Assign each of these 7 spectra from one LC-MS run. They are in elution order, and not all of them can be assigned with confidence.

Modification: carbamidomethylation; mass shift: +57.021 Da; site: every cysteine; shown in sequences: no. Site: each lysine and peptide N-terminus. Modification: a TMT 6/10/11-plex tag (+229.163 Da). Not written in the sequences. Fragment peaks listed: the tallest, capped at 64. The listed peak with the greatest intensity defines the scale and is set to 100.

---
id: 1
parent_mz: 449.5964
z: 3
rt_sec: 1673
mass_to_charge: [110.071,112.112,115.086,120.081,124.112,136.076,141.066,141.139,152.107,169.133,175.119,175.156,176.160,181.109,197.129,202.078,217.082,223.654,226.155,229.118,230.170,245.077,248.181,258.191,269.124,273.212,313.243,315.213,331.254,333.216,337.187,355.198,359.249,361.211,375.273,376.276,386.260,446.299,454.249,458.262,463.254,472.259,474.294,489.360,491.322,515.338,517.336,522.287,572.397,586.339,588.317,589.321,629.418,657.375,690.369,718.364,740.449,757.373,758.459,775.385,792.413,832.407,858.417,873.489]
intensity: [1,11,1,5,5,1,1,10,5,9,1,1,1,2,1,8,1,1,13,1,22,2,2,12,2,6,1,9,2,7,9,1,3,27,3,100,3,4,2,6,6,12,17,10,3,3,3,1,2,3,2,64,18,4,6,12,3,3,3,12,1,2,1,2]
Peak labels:
376.276  y1 +K
489.360  y2 +I
572.397  y3 +T[Dehydrated]
629.418  y4 +G
315.213  y4²⁺
758.459  y5 +E
873.489  y6 +D
361.211  b1 +M
474.294  b2 +I
589.321  b3 +D
718.364  b4 +E
775.385  b5 +G
858.417  b6 +T[Dehydrated]
359.249  y1-NH3
740.449  y5-H2O
757.373  b5-H2O
333.216  a1
446.299  a2
690.369  a4
141.066  internal GT[Dehydrated]
169.133  internal T[Dehydrated]I-CO
197.129  internal T[Dehydrated]I
217.082  internal DE-CO
229.118  internal ID
245.077  internal DE
230.170  intact tag
Rank 1: MIDEGT[Dehydrated]IK
Conf.: very likely, 90%
Explained intensity: 68%

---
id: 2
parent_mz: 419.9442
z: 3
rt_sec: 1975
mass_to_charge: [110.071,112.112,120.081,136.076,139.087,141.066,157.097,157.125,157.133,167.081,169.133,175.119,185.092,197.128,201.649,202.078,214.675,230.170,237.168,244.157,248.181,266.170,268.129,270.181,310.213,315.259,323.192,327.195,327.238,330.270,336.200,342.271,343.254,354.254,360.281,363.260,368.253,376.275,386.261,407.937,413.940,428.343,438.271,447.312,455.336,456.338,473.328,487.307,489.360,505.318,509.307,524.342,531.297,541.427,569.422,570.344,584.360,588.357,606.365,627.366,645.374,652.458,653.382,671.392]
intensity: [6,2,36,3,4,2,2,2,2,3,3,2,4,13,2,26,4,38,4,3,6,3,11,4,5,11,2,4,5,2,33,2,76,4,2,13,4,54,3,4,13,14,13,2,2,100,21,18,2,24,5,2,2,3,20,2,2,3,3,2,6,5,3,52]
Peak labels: -
Rank 1: unknown

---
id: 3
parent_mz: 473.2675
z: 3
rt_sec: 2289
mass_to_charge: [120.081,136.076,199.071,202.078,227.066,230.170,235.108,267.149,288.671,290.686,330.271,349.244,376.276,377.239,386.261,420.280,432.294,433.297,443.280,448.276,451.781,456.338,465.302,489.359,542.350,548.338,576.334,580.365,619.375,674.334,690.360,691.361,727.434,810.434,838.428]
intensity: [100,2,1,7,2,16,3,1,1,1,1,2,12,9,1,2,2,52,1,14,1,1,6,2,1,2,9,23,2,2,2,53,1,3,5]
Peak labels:
376.276  y1 +K
433.297  y2 +G
580.365  y3 +F
290.686  y3²⁺
727.434  y4 +F
377.239  b1 +F
448.276  b2 +A
576.334  b3 +Q
691.361  b4 +D
838.428  b5 +F
674.334  b4-NH3
349.244  a1
420.280  a2
548.338  a3
810.434  a5
120.081  Imm-F
230.170  intact tag
Rank 1: FAQDFFGK
Conf.: near certain, 99%
Explained intensity: 90%

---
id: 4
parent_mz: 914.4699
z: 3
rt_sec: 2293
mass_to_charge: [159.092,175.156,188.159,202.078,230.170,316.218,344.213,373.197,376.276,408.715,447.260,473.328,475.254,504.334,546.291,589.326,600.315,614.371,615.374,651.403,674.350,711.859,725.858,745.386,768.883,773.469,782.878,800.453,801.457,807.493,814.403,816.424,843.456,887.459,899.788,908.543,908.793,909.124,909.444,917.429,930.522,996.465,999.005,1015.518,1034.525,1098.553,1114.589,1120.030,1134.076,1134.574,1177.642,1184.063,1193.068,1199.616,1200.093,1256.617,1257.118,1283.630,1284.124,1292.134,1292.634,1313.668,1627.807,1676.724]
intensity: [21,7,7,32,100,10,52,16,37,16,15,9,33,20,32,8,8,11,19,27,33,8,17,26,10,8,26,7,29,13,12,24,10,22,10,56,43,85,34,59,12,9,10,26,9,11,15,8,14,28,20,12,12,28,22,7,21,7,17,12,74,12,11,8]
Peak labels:
376.276  y1 +K
504.334  y2 +Q
651.403  y3 +F
807.493  y5 +GV
908.543  y6 +T
1199.616  y9 +PGD[Cation:Na]
600.315  y9²⁺
1313.668  y10 +N
1627.807  y12 +WQ
814.403  y12²⁺
999.005  y16²⁺
1034.525  y17²⁺ +A
1098.553  y18²⁺ +Q
1134.076  y19²⁺ +A
344.213  b1 +N
475.254  b2 +M
546.291  b3 +A
674.350  b4 +Q
745.386  b5 +A
816.424  b6 +A
887.459  b7 +A
1015.518  b8 +Q
1114.589  b9 +V
1283.630  b10-NH3
316.218  a1
447.260  a2
908.793  precursor-NH3³⁺
159.092  Imm-W
230.170  intact tag
909.124  precursor-NH3³⁺+i
1134.574  y19²⁺+i
Rank 1: NMAQAAAQVWQNPGDTGVFQK, carrying a sodium ion in place of a proton (+21.982 Da) at an undetermined site
Conf.: very likely, 90%

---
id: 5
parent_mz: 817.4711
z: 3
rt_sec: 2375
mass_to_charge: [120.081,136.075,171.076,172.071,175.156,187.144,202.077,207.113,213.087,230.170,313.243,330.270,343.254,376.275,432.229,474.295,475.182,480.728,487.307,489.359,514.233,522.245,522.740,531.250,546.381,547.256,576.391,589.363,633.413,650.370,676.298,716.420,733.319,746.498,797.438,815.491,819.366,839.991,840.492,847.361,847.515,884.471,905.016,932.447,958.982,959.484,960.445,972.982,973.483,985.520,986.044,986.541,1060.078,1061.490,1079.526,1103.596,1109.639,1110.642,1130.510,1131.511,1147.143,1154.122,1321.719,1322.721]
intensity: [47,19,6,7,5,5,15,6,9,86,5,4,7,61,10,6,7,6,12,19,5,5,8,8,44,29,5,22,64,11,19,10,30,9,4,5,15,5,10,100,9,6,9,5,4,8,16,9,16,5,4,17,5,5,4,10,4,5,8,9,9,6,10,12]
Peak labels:
376.275  y1 +K
576.391  y3 +TV
589.363  y6²⁺ +EKD
343.254  b1 +L
474.295  b2 +M
716.420  b4 +LE
815.491  b5 +V
230.170  intact tag
Rank 1: LMLEVIETN[Deamidated]EKDTVK
Conf.: likely, 65%

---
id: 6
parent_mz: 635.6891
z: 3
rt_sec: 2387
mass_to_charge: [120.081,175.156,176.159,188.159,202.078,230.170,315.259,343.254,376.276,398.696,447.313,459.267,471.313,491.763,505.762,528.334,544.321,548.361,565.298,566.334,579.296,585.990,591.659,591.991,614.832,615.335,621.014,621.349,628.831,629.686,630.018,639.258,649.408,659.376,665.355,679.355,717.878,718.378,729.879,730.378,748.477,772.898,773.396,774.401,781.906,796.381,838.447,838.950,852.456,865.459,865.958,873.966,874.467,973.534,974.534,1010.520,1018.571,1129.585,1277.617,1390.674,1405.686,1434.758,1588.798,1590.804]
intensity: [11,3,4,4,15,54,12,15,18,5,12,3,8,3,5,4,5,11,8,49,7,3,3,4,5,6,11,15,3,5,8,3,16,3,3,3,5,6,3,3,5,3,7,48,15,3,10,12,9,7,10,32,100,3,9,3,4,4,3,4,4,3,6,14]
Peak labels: -
Rank 1: no peptide assigned

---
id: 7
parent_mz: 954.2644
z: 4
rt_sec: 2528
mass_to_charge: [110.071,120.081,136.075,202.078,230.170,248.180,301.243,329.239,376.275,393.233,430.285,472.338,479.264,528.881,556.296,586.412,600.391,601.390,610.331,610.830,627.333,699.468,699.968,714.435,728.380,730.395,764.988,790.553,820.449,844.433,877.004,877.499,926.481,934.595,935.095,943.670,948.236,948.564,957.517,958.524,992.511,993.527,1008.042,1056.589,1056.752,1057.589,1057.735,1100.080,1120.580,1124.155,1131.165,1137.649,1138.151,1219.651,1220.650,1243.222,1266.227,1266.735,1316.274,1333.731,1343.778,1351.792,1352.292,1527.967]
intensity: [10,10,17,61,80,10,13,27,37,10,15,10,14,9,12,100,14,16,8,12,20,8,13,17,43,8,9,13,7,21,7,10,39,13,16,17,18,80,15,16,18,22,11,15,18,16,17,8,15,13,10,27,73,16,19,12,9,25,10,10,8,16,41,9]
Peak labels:
376.275  y1 +K
790.553  y3 +GK
1220.650  y17²⁺
730.395  b5
844.433  b6 +N
957.517  b7 +L
1056.589  b8 +V
136.075  Imm-Y
230.170  intact tag
958.524  b7+i
1057.589  b8+i
Rank 1: TGNLDNLVISDEINACTIQIEAEYDGKK selected as M+3
Conf.: toss-up, 55%
Close rivals: TGNLDNLVISDEINACTIQ[Deamidated]IEAEYDGKK selected as M+2, long shot, 20%; TGNLDNLVISDEIN[Deamidated]ACTIQIEAEYDGKK selected as M+2, long shot, 5%
A deamidated peptide is hard to tell from a heavier isotope of the unmodified one.

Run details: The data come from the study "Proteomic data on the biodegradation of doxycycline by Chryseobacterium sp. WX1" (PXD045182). Organism of origin: Chryseobacterium sp. P567. The sample: strain: WX1; material: cells; time: 24 h; medium: doxycycline degradation medium. Peptides were generated by digestion with trypsin. Fragmentation by HCD; spectra measured on Orbitrap Exploris 480.